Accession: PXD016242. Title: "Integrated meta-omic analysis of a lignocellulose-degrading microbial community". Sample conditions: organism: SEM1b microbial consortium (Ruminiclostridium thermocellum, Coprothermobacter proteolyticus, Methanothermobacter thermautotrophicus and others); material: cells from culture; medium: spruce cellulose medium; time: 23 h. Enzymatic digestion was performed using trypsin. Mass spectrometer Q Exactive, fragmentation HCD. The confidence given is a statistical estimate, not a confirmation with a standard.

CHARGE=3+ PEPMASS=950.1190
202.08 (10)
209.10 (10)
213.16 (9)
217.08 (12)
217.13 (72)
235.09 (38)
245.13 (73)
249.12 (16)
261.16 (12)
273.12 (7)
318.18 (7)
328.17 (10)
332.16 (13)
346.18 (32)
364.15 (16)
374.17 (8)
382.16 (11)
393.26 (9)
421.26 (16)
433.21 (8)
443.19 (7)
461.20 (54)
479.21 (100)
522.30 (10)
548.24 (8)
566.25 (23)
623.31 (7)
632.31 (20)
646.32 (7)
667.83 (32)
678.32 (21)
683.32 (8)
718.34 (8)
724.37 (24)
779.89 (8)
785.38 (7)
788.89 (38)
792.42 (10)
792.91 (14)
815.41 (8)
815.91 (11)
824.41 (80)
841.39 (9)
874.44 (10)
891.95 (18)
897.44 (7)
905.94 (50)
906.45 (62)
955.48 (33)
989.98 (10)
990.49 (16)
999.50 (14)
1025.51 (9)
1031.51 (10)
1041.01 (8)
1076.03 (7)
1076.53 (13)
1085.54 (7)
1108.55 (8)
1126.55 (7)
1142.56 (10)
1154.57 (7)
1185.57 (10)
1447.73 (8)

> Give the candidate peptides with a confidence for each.
LVAHTGM[Oxidation]DALTHAIEAYVSTANSPFTD (confidence 0.99)

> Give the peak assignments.
479.21 is y4; 824.41 is b16++; 245.13 is internal-PF; 217.13 is internal-PF-CO; 906.45 is b17++ isotope; 461.20 is y4-H2O; 905.94 is b17++; 788.89 is b15++; 235.09 is y2; 955.48 is b18++; 346.18 is internal-PFT; 667.83 is b13++; 724.37 is b14++; 566.25 is y5; 632.31 is b12++; 364.15 is y3-H2O; 249.12 is internal-FT; 421.26 is b4; 990.49 is b19-H2O++ isotope; 332.16 is internal-SPF; 1076.53 is b21-H2O++ isotope; 217.08 is y2-H2O; 382.16 is y3; 815.91 is b16-H2O++ isotope; 209.10 is internal-AH; 522.30 is b5; 202.08 is internal-NS; 989.98 is b19-H2O++; 328.17 is internal-PFT-H2O; 1185.57 is b23++; 841.39 is b8; 213.16 is b2; 393.26 is a4; 1025.51 is b10; 433.21 is internal-SPFT; 1108.55 is b11-H2O; 779.89 is b15-H2O++; 1447.73 is b14; 815.41 is b16-H2O++; 548.24 is y5-H2O; 374.17 is internal-STAN; 1126.55 is b11; 623.31 is b12-H2O++; 1076.03 is b21-H2O++; 273.12 is internal-ANS

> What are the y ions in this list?
y2, y3, y4 and y5.

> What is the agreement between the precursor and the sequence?
Calc. m/z 950.1201, error -1.2 ppm.

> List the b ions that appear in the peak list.
b2, b4, b5, b8, b10, b11, b12, b13, b14, b15, b16, b17, b18 and b23.